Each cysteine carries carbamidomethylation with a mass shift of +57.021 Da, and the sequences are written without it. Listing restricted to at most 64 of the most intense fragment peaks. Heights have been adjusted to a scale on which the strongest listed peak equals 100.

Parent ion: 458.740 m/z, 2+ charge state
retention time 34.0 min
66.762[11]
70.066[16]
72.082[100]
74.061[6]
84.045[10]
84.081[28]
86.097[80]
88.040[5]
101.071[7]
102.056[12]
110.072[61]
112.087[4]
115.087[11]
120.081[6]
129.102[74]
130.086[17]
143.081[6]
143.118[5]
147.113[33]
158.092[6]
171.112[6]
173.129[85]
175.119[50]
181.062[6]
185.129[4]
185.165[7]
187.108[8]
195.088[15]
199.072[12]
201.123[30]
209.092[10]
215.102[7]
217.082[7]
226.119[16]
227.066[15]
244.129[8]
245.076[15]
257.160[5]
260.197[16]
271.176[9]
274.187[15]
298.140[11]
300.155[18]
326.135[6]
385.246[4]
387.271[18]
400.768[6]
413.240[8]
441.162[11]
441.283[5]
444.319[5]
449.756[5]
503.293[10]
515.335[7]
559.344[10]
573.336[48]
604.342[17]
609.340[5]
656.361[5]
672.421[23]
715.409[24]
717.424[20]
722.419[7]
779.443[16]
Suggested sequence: EDVDALVR
Confidence: very high
Runners-up: none
Modified residues: none
Molecular formula: C38H65N11O15
Theoretical neutral mass: 915.4662 Da
Explained intensity: 38%
Backbone bonds with an ion: 5 of 7
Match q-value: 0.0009
Species: Myxococcus xanthus
Residues whose order the peaks leave open: E1-D2, D4-A5
Annotation: imm. V = 72.082, imm. E-H2O = 84.045, imm. L/I = 86.097, imm. D = 88.040, a1+ = 102.056, imm. R-NH3 = 112.087, y1-NH3+ = 158.092, y1+ = 175.119, a2+ = 217.082, b2-H2O+ = 227.066, b2+ = 245.076, y2-NH3+ = 257.160, y2+ = 274.187, int DAL = 300.155, b3-H2O+ = 326.135, y3+ = 387.271, b4-H2O+ = 441.162, y4-NH3+ = 441.283, y5+ = 573.336

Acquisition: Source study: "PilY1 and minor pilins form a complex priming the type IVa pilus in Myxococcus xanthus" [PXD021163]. organism=Myxococcus xanthus DK 1622. Sample details: strain: DK1622 derivative. Enzyme: trypsin. MS instrument: Q Exactive.